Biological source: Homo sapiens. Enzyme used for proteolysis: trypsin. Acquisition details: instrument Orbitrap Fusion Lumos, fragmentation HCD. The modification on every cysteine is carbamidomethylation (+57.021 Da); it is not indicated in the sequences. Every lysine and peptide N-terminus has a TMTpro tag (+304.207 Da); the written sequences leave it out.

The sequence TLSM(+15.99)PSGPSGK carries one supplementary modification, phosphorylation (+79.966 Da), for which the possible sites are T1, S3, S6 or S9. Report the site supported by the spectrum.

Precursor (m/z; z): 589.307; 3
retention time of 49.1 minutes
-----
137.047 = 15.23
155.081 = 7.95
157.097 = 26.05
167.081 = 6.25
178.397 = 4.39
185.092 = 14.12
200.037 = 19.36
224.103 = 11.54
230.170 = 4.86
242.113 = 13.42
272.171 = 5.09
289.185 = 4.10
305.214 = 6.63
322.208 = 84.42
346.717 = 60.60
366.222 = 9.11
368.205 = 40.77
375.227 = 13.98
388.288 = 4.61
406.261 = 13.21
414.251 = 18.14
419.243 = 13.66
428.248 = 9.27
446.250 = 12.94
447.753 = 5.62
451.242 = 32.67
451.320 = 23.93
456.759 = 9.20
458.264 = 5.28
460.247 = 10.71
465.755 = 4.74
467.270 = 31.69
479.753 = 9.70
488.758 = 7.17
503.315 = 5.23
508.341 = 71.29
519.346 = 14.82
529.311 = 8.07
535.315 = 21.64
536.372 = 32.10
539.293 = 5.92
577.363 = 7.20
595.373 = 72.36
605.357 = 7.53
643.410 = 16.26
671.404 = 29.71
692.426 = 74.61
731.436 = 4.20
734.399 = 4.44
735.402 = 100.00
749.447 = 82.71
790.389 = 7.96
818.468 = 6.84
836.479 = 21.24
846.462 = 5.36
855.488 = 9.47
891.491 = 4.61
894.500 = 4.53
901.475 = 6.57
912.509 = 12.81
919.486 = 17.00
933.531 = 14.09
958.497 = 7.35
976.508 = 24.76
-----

Localized to S3: TLS(+79.97)M(+15.99)PSGPSGK. The signal assigned to b1 at 406.261 and b2 at 519.346 is compatible with S3 and not with T1. Placement on S3 fits y7^2+ at 467.270, y6 at 836.479 and y7 at 933.531; placement on S6 does not. Modification at S3 explains y3 at 595.373, y4 at 692.426 and y5 at 749.447; modification at S9 does not.

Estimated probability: 0.99
Peak labels:
- int. GP, 155.08
- int. PS-CO, 157.10
- int. PS-H2O, 167.08
- int. PS, 185.09
- int. PSG-H2O, 224.10
- int. PSG, 242.11
- y3-H2O^2+, 289.19
- intact tag, 305.21
- y4^2+, 346.72
- y5-H2O^2+, 366.22
- y5^2+, 375.23
- b1, 406.26
- y1, 451.32
- y7-H2O^2+, 458.26
- y7^2+, 467.27
- y2, 508.34
- b2, 519.35
- y3-H2O, 577.36
- y3, 595.37
- y4, 692.43
- y5-H2O, 731.44
- b4-H3PO4, 735.40
- y5, 749.45
- y6-H2O, 818.47
- y6, 836.48
- b6-H3PO4, 919.49
- y7, 933.53
- b7-H3PO4, 976.51